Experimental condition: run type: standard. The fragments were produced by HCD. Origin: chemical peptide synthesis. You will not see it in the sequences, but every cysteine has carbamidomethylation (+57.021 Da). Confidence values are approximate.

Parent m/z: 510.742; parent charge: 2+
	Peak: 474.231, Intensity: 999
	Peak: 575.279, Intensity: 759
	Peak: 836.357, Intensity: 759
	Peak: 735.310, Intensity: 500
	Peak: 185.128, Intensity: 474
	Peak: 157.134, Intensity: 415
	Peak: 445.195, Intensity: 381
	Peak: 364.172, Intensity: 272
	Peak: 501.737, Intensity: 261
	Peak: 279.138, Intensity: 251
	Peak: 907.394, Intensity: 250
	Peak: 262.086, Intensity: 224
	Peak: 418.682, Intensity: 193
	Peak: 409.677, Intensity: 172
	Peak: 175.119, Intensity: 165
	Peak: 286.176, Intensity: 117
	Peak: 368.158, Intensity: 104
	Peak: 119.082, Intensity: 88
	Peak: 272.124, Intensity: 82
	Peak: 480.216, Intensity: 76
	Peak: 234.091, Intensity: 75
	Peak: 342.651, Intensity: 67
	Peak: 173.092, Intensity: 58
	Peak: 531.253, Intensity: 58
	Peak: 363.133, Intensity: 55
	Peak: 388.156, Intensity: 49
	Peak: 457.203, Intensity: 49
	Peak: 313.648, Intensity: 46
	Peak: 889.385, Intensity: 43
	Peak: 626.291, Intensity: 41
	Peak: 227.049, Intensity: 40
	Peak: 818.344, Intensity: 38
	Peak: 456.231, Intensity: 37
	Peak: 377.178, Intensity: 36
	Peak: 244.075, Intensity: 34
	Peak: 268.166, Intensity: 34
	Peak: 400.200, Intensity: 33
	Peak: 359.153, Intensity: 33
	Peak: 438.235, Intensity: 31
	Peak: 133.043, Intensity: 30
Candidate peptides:
  LATCTPSDR - very strong, 99%
PTMs: only the fixed ones; Calculated monoisotopic mass: 1019.4706 Da; Matched intensity: 88%; Bond coverage: 7 of 8; Precursor neutral mass: 1019.469 Da
Matched peaks: C(cam) immonium 133.04, a2 157.13, internal-AT 173.09, y1 175.12, b2 185.13, internal-TC-CO 234.09, internal-TC-H2O 244.08, internal-TC 262.09, b3-H2O 268.17, y5-H2O(2+) 279.14, b3 286.18, y6-H2O(2+) 359.15, internal-TCT 363.13, y6(2+) 368.16, y3 377.18, y7-H2O(2+) 409.68, y7(2+) 418.68, y8-H2O(2+) 445.20, y4-NH3 457.20, y4 474.23, precursor-H2O(2+) 501.74, y5 575.28, b6-H2O 626.29, y6 735.31, y7-H2O 818.34, y7 836.36, y8-H2O 889.39, y8 907.39